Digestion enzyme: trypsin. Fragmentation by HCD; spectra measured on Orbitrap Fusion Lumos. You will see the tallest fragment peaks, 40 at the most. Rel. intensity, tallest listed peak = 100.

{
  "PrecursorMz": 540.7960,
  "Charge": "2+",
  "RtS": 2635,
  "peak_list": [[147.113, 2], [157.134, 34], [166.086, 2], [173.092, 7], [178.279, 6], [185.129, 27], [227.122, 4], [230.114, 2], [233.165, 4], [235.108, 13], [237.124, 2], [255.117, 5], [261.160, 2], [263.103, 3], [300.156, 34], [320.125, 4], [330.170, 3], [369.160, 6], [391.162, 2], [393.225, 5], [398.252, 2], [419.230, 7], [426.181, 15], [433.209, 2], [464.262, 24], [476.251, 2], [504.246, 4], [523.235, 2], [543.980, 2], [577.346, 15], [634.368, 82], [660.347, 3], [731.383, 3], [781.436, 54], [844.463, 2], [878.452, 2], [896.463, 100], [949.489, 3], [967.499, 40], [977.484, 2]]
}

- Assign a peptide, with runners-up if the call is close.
  1. LADFGLARAF (prob. 0.99)

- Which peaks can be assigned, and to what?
  896.463 is y8+ | 634.368 is y6+ | 781.436 is y7+ | 967.499 is y9+ | 157.134 is a2+ | 300.156 is b3+ | 185.129 is b2+ | 464.262 is y4+ | 577.346 is y5+ | 235.108 is DF-CO internal | 393.225 is y3+ | 320.125 is DFG internal | 504.246 is b5+ | 949.489 is y9-H2O+ | 263.103 is DF internal | 844.463 is b8+ | 878.452 is y8-H2O+ | 166.086 is y1+ | 391.162 is ADFG internal | 433.209 is DFGL internal | 398.252 is GLAR internal | 476.251 is a5+ | 237.124 is y2+

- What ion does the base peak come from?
  The peak at m/z 896.463 is the ion y8+, which here means the last 8 residues (DFGLARAF), charge 1+.